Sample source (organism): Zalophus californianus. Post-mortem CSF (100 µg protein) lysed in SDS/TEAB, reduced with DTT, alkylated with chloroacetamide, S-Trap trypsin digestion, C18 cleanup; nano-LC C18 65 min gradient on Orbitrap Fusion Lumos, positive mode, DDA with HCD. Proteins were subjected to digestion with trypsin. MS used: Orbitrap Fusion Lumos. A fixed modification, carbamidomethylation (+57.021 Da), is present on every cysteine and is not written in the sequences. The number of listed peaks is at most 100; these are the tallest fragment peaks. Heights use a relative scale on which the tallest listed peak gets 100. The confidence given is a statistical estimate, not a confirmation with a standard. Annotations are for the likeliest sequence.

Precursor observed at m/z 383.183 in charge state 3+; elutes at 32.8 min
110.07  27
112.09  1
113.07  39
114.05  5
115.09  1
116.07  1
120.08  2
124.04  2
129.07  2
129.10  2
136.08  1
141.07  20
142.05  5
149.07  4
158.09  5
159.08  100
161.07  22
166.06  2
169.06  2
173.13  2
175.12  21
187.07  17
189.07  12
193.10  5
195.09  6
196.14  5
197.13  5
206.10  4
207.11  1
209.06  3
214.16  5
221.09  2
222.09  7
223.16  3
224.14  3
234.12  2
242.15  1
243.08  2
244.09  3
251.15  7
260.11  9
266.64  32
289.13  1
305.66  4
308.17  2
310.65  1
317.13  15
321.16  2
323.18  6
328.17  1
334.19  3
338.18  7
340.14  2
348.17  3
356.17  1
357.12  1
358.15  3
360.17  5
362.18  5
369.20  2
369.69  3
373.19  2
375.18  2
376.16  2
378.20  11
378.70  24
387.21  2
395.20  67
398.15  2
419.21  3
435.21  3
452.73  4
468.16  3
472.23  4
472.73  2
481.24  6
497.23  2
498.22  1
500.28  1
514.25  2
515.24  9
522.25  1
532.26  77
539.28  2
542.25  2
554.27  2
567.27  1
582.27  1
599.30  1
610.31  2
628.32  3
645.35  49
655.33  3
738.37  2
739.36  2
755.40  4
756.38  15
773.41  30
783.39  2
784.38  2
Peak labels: 159.08 is a2+; 532.26 is y4+; 395.20 is y3+; 645.35 is y5+; 266.64 is y4++; 773.41 is y6+; 110.07 is immonium H; 378.70 is y6-NH3++; 161.07 is int GM-CO; 175.12 is y1+; 187.07 is b2+; 756.38 is y6-NH3+; 317.13 is int GMQ; 189.07 is int GM; 515.24 is y4-NH3+; 260.11 is int MQ; 251.15 is int LH; 338.18 is y2+; 481.24 is y8++; 195.09 is int HG; 323.18 is y5++; 158.09 is y1-NH3+; 214.16 is int QL-CO; 193.10 is int GY-CO; 452.73 is y7++; 628.32 is y5-NH3+; 244.09 is b3+; 358.15 is int HGY; 223.16 is int LH-CO; 129.07 is int AG; 387.21 is y6++; 221.09 is int GY; 308.17 is int LHG; 321.16 is y2-NH3+; 514.25 is y4-H2O+; 472.73 is y8-NH3++; 373.19 is int MQL; 169.06 is b2-H2O+; 112.09 is immonium R-NH3; 136.08 is immonium Y; 242.15 is int QL; 357.12 is b4-H2O+
Sequence: DAGMQLHGYR [99%]
Molecular formula: C48H74N16O15S; Calculated monoisotopic mass: 1146.5240 Da; Bonds covered: 8 of 9; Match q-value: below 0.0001; Observed mass: 1146.527 Da